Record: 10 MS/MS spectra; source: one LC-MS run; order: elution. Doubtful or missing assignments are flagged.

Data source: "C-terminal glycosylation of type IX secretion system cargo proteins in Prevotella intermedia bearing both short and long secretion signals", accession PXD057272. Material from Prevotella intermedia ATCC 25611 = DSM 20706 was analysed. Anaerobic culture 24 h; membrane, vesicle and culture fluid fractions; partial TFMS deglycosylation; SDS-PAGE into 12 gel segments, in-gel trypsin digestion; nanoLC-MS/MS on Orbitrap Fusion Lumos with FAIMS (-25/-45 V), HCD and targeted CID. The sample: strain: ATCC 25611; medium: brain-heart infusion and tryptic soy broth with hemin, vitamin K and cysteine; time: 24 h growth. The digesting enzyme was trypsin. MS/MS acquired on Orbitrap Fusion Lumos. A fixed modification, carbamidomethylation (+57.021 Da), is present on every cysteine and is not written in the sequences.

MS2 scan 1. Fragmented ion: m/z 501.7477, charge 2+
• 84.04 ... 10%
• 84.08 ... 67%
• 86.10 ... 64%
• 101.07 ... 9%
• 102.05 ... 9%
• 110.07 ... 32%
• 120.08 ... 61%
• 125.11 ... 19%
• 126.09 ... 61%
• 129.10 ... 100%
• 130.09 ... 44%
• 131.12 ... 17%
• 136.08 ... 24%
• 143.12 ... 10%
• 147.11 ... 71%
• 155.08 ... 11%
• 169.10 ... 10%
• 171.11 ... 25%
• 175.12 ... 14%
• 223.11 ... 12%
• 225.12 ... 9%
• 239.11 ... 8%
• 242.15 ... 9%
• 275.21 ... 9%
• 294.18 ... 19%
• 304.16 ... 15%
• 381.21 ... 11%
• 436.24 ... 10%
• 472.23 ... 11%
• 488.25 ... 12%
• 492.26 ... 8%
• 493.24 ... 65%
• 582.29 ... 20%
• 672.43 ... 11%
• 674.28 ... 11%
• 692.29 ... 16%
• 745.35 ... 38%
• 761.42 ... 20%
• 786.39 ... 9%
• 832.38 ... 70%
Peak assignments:
129.10  y1-18
147.11  y1
832.38  y7
84.08  K-17 immonium
493.24  p-17^2
120.08  F immonium
130.09  y1-17
745.35  y6
171.11  b1
136.08  Y immonium
582.29  y5
294.18  y2
692.29  b6-17
381.21  y3
143.12  a1
Peptide: [Acetyl]-KSYSNSFK (high)
Explained intensity: 61%; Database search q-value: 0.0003

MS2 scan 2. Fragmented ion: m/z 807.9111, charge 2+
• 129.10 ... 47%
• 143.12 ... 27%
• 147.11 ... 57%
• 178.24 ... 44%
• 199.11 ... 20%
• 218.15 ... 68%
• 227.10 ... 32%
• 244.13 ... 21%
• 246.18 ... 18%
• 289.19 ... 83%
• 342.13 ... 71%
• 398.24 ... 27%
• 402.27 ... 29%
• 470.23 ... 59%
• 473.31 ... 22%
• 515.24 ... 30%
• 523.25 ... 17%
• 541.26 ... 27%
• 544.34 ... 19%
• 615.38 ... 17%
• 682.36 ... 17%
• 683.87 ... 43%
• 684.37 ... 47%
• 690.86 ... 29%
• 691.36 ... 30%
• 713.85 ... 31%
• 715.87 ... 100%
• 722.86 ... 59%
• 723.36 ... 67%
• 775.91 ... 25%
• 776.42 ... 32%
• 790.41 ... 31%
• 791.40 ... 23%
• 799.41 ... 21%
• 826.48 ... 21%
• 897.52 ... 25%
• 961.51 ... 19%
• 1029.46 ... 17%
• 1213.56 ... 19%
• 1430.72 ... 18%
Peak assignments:
715.87  y14^2
289.19  y3
342.13  int. PED
218.15  y2
470.23  int. PEDK
147.11  y1
129.10  y1-18
684.37  y14-64^2 isotope
683.87  y14-64^2
776.42  p-64^2 isotope
402.27  y4
541.26  int. PEDKA
775.91  p-64^2
897.52  y10-64
473.31  y5
826.48  y9-64
544.34  y6
1213.56  b12
961.51  y10
1430.72  y14
615.38  y7
Peptide: [Formyl]-GVPEDKAM[Oxidation]QAAAIAAK (high)
Explained intensity: 60%; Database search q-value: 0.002

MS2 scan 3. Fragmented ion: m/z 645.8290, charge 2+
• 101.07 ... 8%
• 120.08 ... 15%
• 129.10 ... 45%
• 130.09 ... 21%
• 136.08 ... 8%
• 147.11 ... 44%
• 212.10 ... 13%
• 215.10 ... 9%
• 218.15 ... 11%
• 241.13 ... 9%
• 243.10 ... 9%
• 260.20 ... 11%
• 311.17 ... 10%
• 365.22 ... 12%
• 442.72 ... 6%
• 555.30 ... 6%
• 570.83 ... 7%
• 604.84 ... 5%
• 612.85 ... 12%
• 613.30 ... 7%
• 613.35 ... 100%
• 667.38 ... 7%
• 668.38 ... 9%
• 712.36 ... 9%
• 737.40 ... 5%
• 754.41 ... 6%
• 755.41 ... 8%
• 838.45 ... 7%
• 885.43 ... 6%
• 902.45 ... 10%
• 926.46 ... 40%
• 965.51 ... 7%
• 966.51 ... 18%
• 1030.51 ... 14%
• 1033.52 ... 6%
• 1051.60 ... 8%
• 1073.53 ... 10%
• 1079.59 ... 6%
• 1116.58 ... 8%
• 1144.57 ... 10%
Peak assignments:
129.10  y1-18
147.11  y1
926.46  y8-18
130.09  y1-17
120.08  F immonium
218.15  y2
668.38  y6
555.30  y5
Peptide: KTDFEIAHEAK with an M+2 precursor (low); else GYRPVNSGNQAK (very low)

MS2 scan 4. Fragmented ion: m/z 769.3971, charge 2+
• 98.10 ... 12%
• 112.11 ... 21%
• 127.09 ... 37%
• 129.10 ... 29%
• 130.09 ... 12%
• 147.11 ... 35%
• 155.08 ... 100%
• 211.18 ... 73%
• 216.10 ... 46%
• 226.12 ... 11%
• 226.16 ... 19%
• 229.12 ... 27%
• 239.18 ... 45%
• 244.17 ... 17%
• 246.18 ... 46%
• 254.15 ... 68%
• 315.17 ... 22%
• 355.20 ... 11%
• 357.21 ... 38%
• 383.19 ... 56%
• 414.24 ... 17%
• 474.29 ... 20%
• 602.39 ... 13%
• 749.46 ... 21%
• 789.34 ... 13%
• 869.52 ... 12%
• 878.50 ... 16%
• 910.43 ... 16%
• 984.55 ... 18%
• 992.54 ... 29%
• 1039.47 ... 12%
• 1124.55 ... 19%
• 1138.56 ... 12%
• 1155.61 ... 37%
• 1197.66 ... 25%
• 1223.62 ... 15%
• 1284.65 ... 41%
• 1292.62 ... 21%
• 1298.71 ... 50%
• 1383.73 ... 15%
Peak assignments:
155.08  b2
254.15  b3
383.19  b4
246.18  y2
1284.65  y10
357.21  int. KLD
1155.61  y9
127.09  a2
147.11  y1
129.10  y1-18
992.54  y8
229.12  int. VE
749.46  y6
1292.62  b11
474.29  y4
226.16  a3
878.50  y7
1383.73  y11
602.39  y5
789.34  b7
130.09  y1-17
355.20  a4
Peptide: [Delta:H(2)C(2)]-GAVEYNEFKLDVK (high)
Explained intensity: 61%; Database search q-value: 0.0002

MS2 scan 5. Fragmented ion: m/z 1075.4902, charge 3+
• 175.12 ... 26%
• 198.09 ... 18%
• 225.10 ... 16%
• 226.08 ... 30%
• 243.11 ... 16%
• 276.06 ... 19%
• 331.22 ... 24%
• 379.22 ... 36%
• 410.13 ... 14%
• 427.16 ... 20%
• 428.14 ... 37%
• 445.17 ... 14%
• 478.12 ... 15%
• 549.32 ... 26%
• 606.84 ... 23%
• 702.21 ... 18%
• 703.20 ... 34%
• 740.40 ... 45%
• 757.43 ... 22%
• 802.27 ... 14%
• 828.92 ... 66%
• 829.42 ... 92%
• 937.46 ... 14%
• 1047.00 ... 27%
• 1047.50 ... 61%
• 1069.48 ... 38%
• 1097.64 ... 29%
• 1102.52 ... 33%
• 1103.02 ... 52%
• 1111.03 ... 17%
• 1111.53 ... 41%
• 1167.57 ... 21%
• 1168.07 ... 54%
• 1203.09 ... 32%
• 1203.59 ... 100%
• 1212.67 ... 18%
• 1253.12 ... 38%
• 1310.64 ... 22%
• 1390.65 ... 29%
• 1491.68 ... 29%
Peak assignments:
1203.59  y22^2
829.42  y15^2
1047.50  y19^2
1168.07  y21^2
1103.02  y20-17^2
740.40  y6-17
1111.53  y20^2
1253.12  y23^2
1069.48  p-18^3
428.14  b4-17
379.22  y6^2
703.20  b6-17
1102.52  y20-18^2
226.08  b2-17
1390.65  y25^2
1491.68  y27^2
1097.64  y9
549.32  y9^2
175.12  y1
331.22  y2
606.84  y10^2
1310.64  y24^2
757.43  y6
427.16  b4-18
276.06  int. DC
1212.67  y10
702.21  b6-18
225.10  b2-18
243.11  b2
478.12  int. SDCD
937.46  y17^2
802.27  b7-17
445.17  b4
Peptide: QNSDCDVAIQGYTDASGN[Deamidated]DDINIPLSERR (moderate); else QNSDCDVAIQ[Deamidated]GYTDASGNDDINIPLSERR (very low)

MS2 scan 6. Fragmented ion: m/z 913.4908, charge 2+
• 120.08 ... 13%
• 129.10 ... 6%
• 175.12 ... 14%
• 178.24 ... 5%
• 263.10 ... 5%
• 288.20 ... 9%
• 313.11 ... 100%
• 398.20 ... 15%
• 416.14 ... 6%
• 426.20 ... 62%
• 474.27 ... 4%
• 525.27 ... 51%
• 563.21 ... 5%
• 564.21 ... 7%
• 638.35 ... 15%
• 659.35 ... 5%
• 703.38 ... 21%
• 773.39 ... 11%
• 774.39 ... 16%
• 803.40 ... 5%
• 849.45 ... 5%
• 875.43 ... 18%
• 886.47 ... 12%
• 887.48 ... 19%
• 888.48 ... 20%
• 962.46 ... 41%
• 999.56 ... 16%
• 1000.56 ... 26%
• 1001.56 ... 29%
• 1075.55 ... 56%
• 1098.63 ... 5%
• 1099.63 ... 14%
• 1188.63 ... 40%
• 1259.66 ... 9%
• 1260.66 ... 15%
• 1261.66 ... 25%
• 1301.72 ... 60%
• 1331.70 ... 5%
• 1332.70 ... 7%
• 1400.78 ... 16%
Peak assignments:
313.11  b3
426.20  b4
1301.72  y12
1075.55  y10
525.27  b5
962.46  y9
1188.63  y11
703.38  y6
875.43  y8
1400.78  y13
398.20  a4
638.35  b6
175.12  y1
Peptide: [Delta:H(2)C(2)]-NGDLVLILSGDNANKTR (high)
Explained intensity: 63%; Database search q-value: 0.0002

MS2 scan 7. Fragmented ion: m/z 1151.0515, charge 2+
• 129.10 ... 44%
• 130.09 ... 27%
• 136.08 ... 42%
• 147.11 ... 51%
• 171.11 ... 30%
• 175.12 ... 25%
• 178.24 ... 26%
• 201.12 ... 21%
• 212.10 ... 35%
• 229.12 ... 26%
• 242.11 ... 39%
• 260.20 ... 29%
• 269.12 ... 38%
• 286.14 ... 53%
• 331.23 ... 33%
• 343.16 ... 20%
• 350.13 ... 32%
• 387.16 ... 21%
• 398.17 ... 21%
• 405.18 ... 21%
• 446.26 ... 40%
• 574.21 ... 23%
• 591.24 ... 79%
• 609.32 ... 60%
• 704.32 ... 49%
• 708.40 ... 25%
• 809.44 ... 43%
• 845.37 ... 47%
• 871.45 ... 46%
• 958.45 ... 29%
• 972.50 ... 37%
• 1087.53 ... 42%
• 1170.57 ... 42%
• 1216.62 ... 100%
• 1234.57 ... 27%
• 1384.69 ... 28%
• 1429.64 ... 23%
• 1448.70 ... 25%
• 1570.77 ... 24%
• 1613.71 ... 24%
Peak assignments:
609.32  y5
286.14  b3
147.11  y1
129.10  y1-18
809.44  y7
136.08  Y immonium
1087.53  y9
1170.57  y10-64
446.26  y4
269.12  int. GPN
972.50  y8
331.23  y3
350.13  int. YDA
260.20  y2
1384.69  y12-64
1234.57  y10
130.09  y1-17
229.12  b2
1448.70  y12
1570.77  y14-64
398.17  int. PNGE
201.12  a2
343.16  int. DGLG
Peptide: LDGLGPNGETIM[Oxidation]DYSIYDAIK (very high)
Explained intensity: 56%; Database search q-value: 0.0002

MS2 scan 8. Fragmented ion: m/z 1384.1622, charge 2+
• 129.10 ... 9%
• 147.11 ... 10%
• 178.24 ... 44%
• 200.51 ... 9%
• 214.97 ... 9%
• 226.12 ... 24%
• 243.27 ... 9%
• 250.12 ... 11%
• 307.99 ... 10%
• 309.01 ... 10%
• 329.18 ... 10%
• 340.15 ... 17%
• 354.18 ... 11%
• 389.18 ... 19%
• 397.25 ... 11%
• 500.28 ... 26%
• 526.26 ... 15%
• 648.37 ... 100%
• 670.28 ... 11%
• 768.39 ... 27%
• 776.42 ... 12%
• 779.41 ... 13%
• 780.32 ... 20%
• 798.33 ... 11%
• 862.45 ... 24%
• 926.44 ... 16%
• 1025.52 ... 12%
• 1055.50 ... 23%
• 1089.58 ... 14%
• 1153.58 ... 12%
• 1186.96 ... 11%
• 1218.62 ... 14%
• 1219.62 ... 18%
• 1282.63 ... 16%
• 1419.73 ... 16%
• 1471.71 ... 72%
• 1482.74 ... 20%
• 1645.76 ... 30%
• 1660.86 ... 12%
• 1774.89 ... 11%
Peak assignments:
648.37  y5
862.45  y7-64
1482.74  y13
389.18  int. PQY
1219.62  y11-64 isotope
340.15  b3-18
1282.63  y11
926.44  y7
1218.62  y11-64
1089.58  y10-64
779.41  y6
1153.58  y10
1025.52  y8
798.33  b8-18
329.18  int. NTL
147.11  y1
129.10  y1-18
Peptide: ELDAN[Deamidated]GNTLEGGITVEGAVM[Oxidation]MPQYIK (moderate); else ELDANGN[Deamidated]TLEGGITVEGAVM[Oxidation]MPQYIK (very low)

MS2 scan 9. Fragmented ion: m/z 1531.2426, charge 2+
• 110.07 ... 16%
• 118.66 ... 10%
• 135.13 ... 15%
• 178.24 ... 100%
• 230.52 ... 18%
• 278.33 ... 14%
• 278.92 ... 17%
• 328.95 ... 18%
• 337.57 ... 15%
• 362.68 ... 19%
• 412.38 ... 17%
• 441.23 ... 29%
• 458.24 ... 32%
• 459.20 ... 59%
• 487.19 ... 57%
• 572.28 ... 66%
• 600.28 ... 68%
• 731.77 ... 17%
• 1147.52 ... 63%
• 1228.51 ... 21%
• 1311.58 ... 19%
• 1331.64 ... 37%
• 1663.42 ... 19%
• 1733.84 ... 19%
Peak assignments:
600.28  b5
572.28  a5
1147.52  y10
459.20  a4
487.19  b4
1331.64  y12
458.24  y4
441.23  int. IPTE
110.07  H immonium
Peptide: YEGHIPTEIVFQSIDALPEGFCVPEGR with an M+1 precursor (low)

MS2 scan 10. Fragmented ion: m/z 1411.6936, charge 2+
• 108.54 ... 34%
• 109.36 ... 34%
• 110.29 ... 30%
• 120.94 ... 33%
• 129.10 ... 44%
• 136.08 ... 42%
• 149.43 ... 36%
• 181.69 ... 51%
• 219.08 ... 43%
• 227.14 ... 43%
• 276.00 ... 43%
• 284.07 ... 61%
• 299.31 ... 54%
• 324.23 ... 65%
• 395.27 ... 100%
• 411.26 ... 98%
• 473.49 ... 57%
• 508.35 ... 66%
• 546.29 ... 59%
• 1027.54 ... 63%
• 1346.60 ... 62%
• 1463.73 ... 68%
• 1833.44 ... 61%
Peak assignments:
395.27  b4
1463.73  y14-64
508.35  b5
324.23  b3
546.29  y5
129.10  y1-18
136.08  Y immonium
Peptide: [Delta:H(2)C(2)]-ALIALSGEANDDVTADLM[Oxidation]TGYIAAQEK (low)